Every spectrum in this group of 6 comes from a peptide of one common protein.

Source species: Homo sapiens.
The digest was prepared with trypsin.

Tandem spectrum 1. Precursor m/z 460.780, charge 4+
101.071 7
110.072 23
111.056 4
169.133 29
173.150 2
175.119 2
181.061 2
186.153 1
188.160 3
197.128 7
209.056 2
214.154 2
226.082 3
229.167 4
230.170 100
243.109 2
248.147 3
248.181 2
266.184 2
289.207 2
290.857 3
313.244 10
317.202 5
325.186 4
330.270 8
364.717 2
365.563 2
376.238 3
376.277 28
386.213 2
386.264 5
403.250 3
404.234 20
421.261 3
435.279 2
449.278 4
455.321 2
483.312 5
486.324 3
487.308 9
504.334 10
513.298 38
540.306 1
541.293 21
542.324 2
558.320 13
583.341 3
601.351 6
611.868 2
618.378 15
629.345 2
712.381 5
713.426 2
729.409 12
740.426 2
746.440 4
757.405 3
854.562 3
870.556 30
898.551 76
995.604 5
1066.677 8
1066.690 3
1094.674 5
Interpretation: [TMT6plex]-SSHK[TMT6plex]PVQNQK[TMT6plex] (prob. 99%)
Peak labels:
101.071 7 Q immonium
110.072 23 H immonium
111.056 4 unassigned
169.133 29 PV-CO internal
173.150 2 unassigned
175.119 2 unassigned
181.061 2 unassigned
186.153 1 unassigned
188.160 3 unassigned
197.128 7 PV internal
209.056 2 unassigned
214.154 2 unassigned
226.082 3 unassigned
229.167 4 unassigned
230.170 100 cleaved tag
243.109 2 QN internal
248.147 3 unassigned
248.181 2 unassigned
266.184 2 unassigned
289.207 2 a1
290.857 3 unassigned
313.244 10 unassigned
317.202 5 b1
325.186 4 PVQ internal
330.270 8 unassigned
364.717 2 unassigned
365.563 2 b6^3
376.238 3 a2
376.277 28 y1
386.213 2 unassigned
386.264 5 unassigned
403.250 3 unassigned
404.234 20 b2
421.261 3 unassigned
435.279 2 unassigned
449.278 4 unassigned
455.321 2 K[TMT6plex]P internal
483.312 5 unassigned
486.324 3 y2-H2O
487.308 9 y2-NH3
504.334 10 y2
513.298 38 a3
540.306 1 unassigned
541.293 21 b3
542.324 2 unassigned
558.320 13 unassigned
583.341 3 unassigned
601.351 6 y3-NH3
611.868 2 b7^2
618.378 15 y3
629.345 2 unassigned
712.381 5 unassigned
713.426 2 unassigned
729.409 12 y4-NH3
740.426 2 unassigned
746.440 4 y4
757.405 3 unassigned
854.562 3 unassigned
870.556 30 a4
898.551 76 b4
995.604 5 b5
1066.677 8 a6
1066.690 3 unassigned
1094.674 5 b6

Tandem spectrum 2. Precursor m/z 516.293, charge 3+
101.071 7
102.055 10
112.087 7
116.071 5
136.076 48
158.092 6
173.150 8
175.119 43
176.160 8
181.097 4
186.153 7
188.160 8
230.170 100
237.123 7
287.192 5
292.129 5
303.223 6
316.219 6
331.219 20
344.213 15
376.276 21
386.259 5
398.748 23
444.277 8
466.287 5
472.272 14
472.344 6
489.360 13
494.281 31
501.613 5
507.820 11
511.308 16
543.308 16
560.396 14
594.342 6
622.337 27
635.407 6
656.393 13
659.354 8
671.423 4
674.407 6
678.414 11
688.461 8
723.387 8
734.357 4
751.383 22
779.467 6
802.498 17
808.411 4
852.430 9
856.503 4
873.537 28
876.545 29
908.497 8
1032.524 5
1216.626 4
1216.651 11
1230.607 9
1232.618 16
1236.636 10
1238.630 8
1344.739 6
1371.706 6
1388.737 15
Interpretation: [TMT6plex]-TYQETYK[TMT6plex]R (prob. 99%)
Peak labels:
101.071 7 Q immonium
102.055 10 E immonium
112.087 7 R-NH3 immonium
116.071 5 unassigned
136.076 48 Y immonium
158.092 6 y1-NH3
173.150 8 unassigned
175.119 43 y1
176.160 8 unassigned
181.097 4 unassigned
186.153 7 unassigned
188.160 8 unassigned
230.170 100 cleaved tag
237.123 7 unassigned
287.192 5 unassigned
292.129 5 unassigned
303.223 6 a1
316.219 6 unassigned
331.219 20 b1
344.213 15 unassigned
376.276 21 unassigned
386.259 5 unassigned
398.748 23 y4^2
444.277 8 unassigned
466.287 5 a2
472.272 14 unassigned
472.344 6 unassigned
489.360 13 unassigned
494.281 31 b2
501.613 5 unassigned
507.820 11 unassigned
511.308 16 unassigned
543.308 16 unassigned
560.396 14 unassigned
594.342 6 a3
622.337 27 b3
635.407 6 unassigned
656.393 13 unassigned
659.354 8 unassigned
671.423 4 unassigned
674.407 6 unassigned
678.414 11 y3-NH3
688.461 8 unassigned
723.387 8 a4
734.357 4 b4-NH3
751.383 22 b4
779.467 6 y4-NH3
802.498 17 unassigned
808.411 4 unassigned
852.430 9 b5
856.503 4 unassigned
873.537 28 unassigned
876.545 29 unassigned
908.497 8 y5-NH3
1032.524 5 unassigned
1216.626 4 unassigned
1216.651 11 y7
1230.607 9 unassigned
1232.618 16 unassigned
1236.636 10 unassigned
1238.630 8 unassigned
1344.739 6 unassigned
1371.706 6 unassigned
1388.737 15 unassigned

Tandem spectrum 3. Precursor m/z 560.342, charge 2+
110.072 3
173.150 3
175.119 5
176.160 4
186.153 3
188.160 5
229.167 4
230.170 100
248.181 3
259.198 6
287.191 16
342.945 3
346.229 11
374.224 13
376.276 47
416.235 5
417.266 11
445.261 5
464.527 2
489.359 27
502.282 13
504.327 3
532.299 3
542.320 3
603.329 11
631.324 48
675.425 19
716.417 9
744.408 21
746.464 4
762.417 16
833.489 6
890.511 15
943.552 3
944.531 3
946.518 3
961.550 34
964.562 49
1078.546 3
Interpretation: [TMT6plex]-GSAGELK[TMT6plex] (prob. 99%)
Peak labels:
110.072 3 unassigned
173.150 3 unassigned
175.119 5 unassigned
176.160 4 unassigned
186.153 3 unassigned
188.160 5 unassigned
229.167 4 unassigned
230.170 100 cleaved tag
248.181 3 unassigned
259.198 6 a1
287.191 16 b1
342.945 3 unassigned
346.229 11 a2
374.224 13 b2
376.276 47 y1
416.235 5 unassigned
417.266 11 a3
445.261 5 b3
464.527 2 unassigned
489.359 27 y2
502.282 13 b4
504.327 3 unassigned
532.299 3 unassigned
542.320 3 unassigned
603.329 11 a5
631.324 48 b5
675.425 19 y4
716.417 9 a6
744.408 21 b6
746.464 4 y5
762.417 16 unassigned
833.489 6 y6
890.511 15 unassigned
943.552 3 unassigned
944.531 3 unassigned
946.518 3 unassigned
961.550 34 unassigned
964.562 49 unassigned
1078.546 3 unassigned

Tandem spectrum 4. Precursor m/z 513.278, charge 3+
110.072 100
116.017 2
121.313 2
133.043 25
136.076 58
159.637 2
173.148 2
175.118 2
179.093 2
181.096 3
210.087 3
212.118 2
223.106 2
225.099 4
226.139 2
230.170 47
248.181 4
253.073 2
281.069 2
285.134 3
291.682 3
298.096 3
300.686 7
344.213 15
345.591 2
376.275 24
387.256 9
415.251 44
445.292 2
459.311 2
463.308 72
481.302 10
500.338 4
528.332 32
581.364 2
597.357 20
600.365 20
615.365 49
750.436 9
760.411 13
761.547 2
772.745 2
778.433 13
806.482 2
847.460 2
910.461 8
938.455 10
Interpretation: [TMT6plex]-NALSYC[Carbamidomethyl]HSK[TMT6plex] (prob. 99%)
Peak labels:
110.072 100 H immonium
116.017 2 unassigned
121.313 2 unassigned
133.043 25 C(cam) immonium
136.076 58 Y immonium
159.637 2 unassigned
173.148 2 unassigned
175.118 2 unassigned
179.093 2 unassigned
181.096 3 unassigned
210.087 3 unassigned
212.118 2 unassigned
223.106 2 unassigned
225.099 4 HS internal
226.139 2 unassigned
230.170 47 cleaved tag
248.181 4 unassigned
253.073 2 unassigned
281.069 2 unassigned
285.134 3 unassigned
291.682 3 y3-H2O^2
298.096 3 C[Carbamidomethyl]H internal
300.686 7 y3^2
344.213 15 b1
345.591 2 unassigned
376.275 24 y1
387.256 9 a2
415.251 44 b2
445.292 2 y2-H2O
459.311 2 unassigned
463.308 72 y2
481.302 10 unassigned
500.338 4 a3
528.332 32 b3
581.364 2 unassigned
597.357 20 b4-H2O
600.365 20 y3
615.365 49 b4
750.436 9 a5
760.411 13 unassigned
761.547 2 unassigned
772.745 2 unassigned
778.433 13 b5
806.482 2 unassigned
847.460 2 unassigned
910.461 8 a6
938.455 10 b6

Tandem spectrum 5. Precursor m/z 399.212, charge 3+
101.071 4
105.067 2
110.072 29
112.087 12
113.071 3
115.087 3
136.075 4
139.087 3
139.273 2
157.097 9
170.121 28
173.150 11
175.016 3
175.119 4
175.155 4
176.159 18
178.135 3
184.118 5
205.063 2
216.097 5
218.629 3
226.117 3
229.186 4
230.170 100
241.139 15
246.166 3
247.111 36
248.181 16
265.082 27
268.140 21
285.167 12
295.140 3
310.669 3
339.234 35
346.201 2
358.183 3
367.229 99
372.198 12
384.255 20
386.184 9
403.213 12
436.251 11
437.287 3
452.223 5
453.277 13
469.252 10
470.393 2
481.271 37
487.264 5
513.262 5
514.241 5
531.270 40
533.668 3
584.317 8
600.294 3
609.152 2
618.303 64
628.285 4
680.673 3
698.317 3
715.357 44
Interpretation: [TMT6plex]-HNPSQRPM (prob. 99%)
Peak labels:
101.071 4 Q immonium
105.067 2 unassigned
110.072 29 H immonium
112.087 12 R-NH3 immonium
113.071 3 unassigned
115.087 3 unassigned
136.075 4 unassigned
139.087 3 unassigned
139.273 2 unassigned
157.097 9 unassigned
170.121 28 unassigned
173.150 11 unassigned
175.016 3 unassigned
175.119 4 unassigned
175.155 4 unassigned
176.159 18 unassigned
178.135 3 unassigned
184.118 5 b1^2
205.063 2 unassigned
216.097 5 SQ internal
218.629 3 unassigned
226.117 3 unassigned
229.186 4 unassigned
230.170 100 cleaved tag
241.139 15 b2^2
246.166 3 unassigned
247.111 36 y2
248.181 16 unassigned
265.082 27 unassigned
268.140 21 unassigned
285.167 12 QR internal
295.140 3 unassigned
310.669 3 unassigned
339.234 35 a1
346.201 2 unassigned
358.183 3 y6^2
367.229 99 b1
372.198 12 SQR internal
384.255 20 unassigned
386.184 9 y3-NH3
403.213 12 y3
436.251 11 unassigned
437.287 3 unassigned
452.223 5 unassigned
453.277 13 a2
469.252 10 PSQR internal
470.393 2 unassigned
481.271 37 b2
487.264 5 unassigned
513.262 5 y4-H2O
514.241 5 y4-NH3
531.270 40 y4
533.668 3 unassigned
584.317 8 unassigned
600.294 3 y5-H2O
609.152 2 unassigned
618.303 64 y5
628.285 4 unassigned
680.673 3 unassigned
698.317 3 unassigned
715.357 44 y6

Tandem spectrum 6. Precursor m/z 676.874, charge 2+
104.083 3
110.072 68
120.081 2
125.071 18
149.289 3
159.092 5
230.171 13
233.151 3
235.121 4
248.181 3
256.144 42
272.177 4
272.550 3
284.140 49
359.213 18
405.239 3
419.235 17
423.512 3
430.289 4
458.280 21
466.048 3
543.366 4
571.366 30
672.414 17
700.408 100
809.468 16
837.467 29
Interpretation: [TMT6plex]-EVLEHPWIT (prob. 99%)
Peak labels:
104.083 3 unassigned
110.072 68 H immonium
120.081 2 unassigned
125.071 18 unassigned
149.289 3 unassigned
159.092 5 W immonium
230.171 13 cleaved tag
233.151 3 y2
235.121 4 HP internal
248.181 3 unassigned
256.144 42 PW-CO internal
272.177 4 unassigned
272.550 3 unassigned
284.140 49 PW internal
359.213 18 b1
405.239 3 unassigned
419.235 17 unassigned
423.512 3 unassigned
430.289 4 a2
458.280 21 b2
466.048 3 unassigned
543.366 4 a3
571.366 30 b3
672.414 17 a4
700.408 100 b4
809.468 16 a5
837.467 29 b5

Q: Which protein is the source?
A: Aurora kinase A (AURKA, O14965).

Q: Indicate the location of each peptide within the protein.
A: SSHKPVQNQK (66-75), NALSYCHSK (242-250), GSAGELK (265-271), TYQETYKR (333-340), HNPSQRPM (366-373), EVLEHPWIT (376-384).

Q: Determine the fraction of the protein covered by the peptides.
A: 51 of 403 residues, which is 13%.